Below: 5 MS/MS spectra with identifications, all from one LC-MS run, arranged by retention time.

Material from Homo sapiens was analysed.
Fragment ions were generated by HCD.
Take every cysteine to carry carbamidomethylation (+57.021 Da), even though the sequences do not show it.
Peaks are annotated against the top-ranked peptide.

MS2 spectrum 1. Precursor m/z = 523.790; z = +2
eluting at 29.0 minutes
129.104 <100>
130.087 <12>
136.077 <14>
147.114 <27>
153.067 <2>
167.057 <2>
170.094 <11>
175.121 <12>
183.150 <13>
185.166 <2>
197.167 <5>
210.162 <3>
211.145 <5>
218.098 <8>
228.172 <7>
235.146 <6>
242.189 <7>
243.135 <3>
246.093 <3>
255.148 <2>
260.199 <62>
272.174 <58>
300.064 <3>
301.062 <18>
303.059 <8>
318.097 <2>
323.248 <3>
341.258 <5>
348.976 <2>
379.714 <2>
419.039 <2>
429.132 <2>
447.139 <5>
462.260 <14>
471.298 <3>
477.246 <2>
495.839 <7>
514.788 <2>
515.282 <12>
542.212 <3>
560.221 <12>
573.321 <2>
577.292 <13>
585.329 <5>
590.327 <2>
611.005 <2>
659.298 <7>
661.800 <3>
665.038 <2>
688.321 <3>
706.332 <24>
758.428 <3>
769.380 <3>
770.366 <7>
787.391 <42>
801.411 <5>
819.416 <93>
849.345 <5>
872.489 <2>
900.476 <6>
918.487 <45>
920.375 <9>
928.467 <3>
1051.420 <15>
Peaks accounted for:
| m/z | ion |
|---|---|
| 129.104 | y1-H2O |
| 130.087 | y1-NH3 |
| 147.114 | y1 |
| 210.162 | b2-H2O |
| 211.145 | b2-NH3 |
| 228.172 | b2 |
| 242.189 | y2-H2O |
| 243.135 | int(LE) |
| 260.199 | y2 |
| 318.097 | int(DSD) |
| 323.248 | b3-H2O |
| 341.258 | b3 |
| 447.139 | int(EDSD) |
| 462.260 | y4 |
| 514.788 | p-H2O 2+ |
| 515.282 | p-NH3 2+ |
| 577.292 | y5 |
| 585.329 | b5 |
| 688.321 | y6-H2O |
| 706.332 | y6 |
| 769.380 | b7-H2O |
| 770.366 | b7-NH3 |
| 787.391 | b7 |
| 801.411 | y7-H2O |
| 819.416 | y7 |
| 900.476 | b8 |
| 918.487 | y8 |
Leading candidate: KVLEDSDLK 90%
Chemical formula: C45H79N11O17 | Share of listed intensity explained: 67%

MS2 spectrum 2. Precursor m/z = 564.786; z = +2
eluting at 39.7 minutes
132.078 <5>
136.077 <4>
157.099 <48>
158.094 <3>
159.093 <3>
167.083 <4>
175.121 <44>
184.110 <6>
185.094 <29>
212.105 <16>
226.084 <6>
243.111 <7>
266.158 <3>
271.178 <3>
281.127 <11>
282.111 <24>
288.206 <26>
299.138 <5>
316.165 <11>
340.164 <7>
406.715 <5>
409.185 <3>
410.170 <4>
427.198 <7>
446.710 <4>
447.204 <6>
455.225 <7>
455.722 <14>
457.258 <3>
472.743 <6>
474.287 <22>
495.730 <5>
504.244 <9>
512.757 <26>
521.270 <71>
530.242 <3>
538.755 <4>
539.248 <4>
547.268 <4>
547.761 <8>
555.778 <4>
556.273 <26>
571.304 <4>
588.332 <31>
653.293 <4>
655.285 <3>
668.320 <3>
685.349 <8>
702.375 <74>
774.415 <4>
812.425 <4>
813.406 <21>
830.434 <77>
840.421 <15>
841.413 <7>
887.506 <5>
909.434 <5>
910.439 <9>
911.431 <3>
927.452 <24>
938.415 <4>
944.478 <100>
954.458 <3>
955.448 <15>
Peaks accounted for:
| m/z | ion |
|---|---|
| 157.099 | a2 |
| 158.094 | y1-NH3 |
| 159.093 | imm. W |
| 167.083 | b2-H2O |
| 175.121 | y1 |
| 184.110 | int(PN-CO) |
| 185.094 | b2 |
| 212.105 | int(PN) |
| 243.111 | int(NQ) |
| 271.178 | y2-NH3 |
| 281.127 | b3-H2O |
| 282.111 | b3-NH3 |
| 288.206 | y2 |
| 299.138 | b3 |
| 340.164 | int(PNQ) |
| 409.185 | b4-H2O |
| 410.170 | b4-NH3 |
| 427.198 | b4 |
| 457.258 | y3-NH3 |
| 472.743 | y7 2+ |
| 474.287 | y3 |
| 512.757 | y8-NH3 2+ |
| 521.270 | y8 2+ |
| 555.778 | p-H2O 2+ |
| 556.273 | p-NH3 2+ |
| 571.304 | y4-NH3 |
| 588.332 | y4 |
| 655.285 | b6 |
| 685.349 | y5-NH3 |
| 702.375 | y5 |
| 813.406 | y6-NH3 |
| 830.434 | y6 |
| 927.452 | y7-NH3 |
| 944.478 | y7 |
| 954.458 | b8 |
Leading candidate: SPNQNNWLR 99%
Chemical formula: C48H73N17O15 | Share of listed intensity explained: 81%

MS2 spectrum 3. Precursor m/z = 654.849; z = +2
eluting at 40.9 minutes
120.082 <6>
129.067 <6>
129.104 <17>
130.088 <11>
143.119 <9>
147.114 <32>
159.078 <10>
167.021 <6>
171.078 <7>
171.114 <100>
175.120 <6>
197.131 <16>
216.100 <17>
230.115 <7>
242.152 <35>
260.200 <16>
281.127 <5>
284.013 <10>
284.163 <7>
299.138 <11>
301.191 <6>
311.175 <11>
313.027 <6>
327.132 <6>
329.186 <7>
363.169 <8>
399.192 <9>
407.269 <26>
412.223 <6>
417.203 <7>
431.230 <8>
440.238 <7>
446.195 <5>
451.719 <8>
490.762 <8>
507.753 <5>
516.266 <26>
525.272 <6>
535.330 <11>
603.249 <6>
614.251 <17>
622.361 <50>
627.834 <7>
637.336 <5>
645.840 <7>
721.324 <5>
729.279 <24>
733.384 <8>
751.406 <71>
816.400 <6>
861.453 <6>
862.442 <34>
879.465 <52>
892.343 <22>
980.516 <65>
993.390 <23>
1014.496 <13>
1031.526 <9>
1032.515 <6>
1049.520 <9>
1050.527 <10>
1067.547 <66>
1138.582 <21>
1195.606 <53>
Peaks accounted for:
| m/z | ion |
|---|---|
| 120.082 | imm. F |
| 129.067 | int(GA) |
| 129.104 | y1-H2O |
| 130.088 | y1-NH3 |
| 143.119 | a2 |
| 147.114 | y1 |
| 159.078 | int(AS) |
| 171.114 | b2 |
| 216.100 | int(SQ) |
| 230.115 | int(TQ) |
| 242.152 | b3 |
| 260.200 | y2 |
| 301.191 | a4 |
| 311.175 | b4-H2O |
| 329.186 | b4 |
| 363.169 | int(SQF) |
| 407.269 | y3 |
| 412.223 | b5-H2O |
| 431.230 | y7-H2O 2+ |
| 440.238 | y7 2+ |
| 446.195 | int(STQE) |
| 490.762 | y8 2+ |
| 525.272 | y9-H2O 2+ |
| 535.330 | y4 |
| 622.361 | y5 |
| 645.840 | p-H2O 2+ |
| 751.406 | y6 |
| 861.453 | y7-H2O |
| 862.442 | y7-NH3 |
| 879.465 | y7 |
| 980.516 | y8 |
| 1050.527 | y9-NH3 |
| 1067.547 | y9 |
| 1138.582 | y10 |
| 1195.606 | y11 |
Leading candidate: LGASTQESQFLK 99%
Chemical formula: C57H93N15O20 | Share of listed intensity explained: 73%

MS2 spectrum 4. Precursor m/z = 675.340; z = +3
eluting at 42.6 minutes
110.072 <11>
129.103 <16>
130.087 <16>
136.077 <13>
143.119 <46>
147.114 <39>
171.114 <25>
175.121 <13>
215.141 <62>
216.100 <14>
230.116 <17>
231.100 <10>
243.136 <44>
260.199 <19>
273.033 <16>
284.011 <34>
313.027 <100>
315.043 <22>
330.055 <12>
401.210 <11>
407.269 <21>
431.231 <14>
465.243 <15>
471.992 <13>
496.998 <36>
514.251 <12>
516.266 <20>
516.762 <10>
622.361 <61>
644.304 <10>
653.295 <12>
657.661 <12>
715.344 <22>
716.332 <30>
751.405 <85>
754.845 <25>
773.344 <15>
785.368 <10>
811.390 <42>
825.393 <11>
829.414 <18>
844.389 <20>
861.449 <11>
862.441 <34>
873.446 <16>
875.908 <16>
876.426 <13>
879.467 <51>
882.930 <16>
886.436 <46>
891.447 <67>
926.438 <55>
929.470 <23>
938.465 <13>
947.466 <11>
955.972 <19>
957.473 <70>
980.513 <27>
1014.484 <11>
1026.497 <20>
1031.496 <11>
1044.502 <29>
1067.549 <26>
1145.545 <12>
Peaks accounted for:
| m/z | ion |
|---|---|
| 129.103 | y1-H2O |
| 130.087 | y1-NH3 |
| 143.119 | int(LG-CO) |
| 147.114 | y1 |
| 171.114 | int(LG) |
| 215.141 | a2 |
| 216.100 | int(SQ) |
| 230.116 | int(TQ) |
| 243.136 | b2 |
| 260.199 | y2 |
| 407.269 | y3 |
| 431.231 | y7-H2O 2+ |
| 622.361 | y5 |
| 716.332 | b6 |
| 751.405 | y6 |
| 829.414 | b7 |
| 861.449 | y7-H2O |
| 862.441 | y7-NH3 |
| 879.467 | y7 |
| 882.930 | y16-NH3 2+ |
| 886.436 | b8 |
| 891.447 | y16 2+ |
| 955.972 | y17 2+ |
| 957.473 | b9 |
| 980.513 | y8 |
| 1026.497 | b10-H2O |
| 1044.502 | b10 |
| 1067.549 | y9 |
| 1145.545 | b11 |
Leading candidate: LESDRDLGASTQESQFLK 99%
Chemical formula: C85H138N24O33 | Share of listed intensity explained: 58%

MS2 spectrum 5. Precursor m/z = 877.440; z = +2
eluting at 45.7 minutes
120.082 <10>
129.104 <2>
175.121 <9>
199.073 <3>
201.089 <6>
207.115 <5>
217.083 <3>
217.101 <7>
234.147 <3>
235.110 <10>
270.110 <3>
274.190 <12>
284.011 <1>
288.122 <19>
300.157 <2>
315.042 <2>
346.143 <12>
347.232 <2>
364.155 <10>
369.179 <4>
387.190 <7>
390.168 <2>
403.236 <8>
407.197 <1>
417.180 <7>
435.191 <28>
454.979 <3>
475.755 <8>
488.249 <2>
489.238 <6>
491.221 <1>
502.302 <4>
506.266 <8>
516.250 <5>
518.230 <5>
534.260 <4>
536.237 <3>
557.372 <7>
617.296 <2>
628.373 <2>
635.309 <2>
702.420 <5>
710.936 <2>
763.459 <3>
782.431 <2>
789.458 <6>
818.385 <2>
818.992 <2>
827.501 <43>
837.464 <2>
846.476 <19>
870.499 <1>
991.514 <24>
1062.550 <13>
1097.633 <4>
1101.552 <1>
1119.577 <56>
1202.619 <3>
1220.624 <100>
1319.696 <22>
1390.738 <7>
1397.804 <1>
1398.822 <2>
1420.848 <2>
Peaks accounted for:
| m/z | ion |
|---|---|
| 120.082 | imm. F |
| 175.121 | y1 |
| 199.073 | int(SE-H2O) |
| 201.089 | int(EA) |
| 207.115 | a2 |
| 217.083 | int(SE) |
| 217.101 | b2-H2O |
| 235.110 | b2 |
| 270.110 | int(SEA-H2O) |
| 274.190 | y2 |
| 288.122 | int(SEA) |
| 300.157 | int(EAV) |
| 346.143 | b3-H2O |
| 364.155 | b3 |
| 387.190 | int(SEAV) |
| 403.236 | y3 |
| 407.197 | a4 |
| 417.180 | b4-H2O |
| 435.191 | b4 |
| 502.302 | y4 |
| 506.266 | a5 |
| 516.250 | b5-H2O |
| 534.260 | b5 |
| 617.296 | b6-H2O |
| 635.309 | b6 |
| 702.420 | y6 |
| 789.458 | y7 |
| 991.514 | y9 |
| 1062.550 | y10 |
| 1101.552 | y11-H2O |
| 1119.577 | y11 |
| 1202.619 | y12-H2O |
| 1220.624 | y12 |
| 1319.696 | y13 |
| 1390.738 | y14 |
Leading candidate: FSEAVTGADSSSLVEVR 99%
Chemical formula: C74H120N20O29 | Share of listed intensity explained: 76%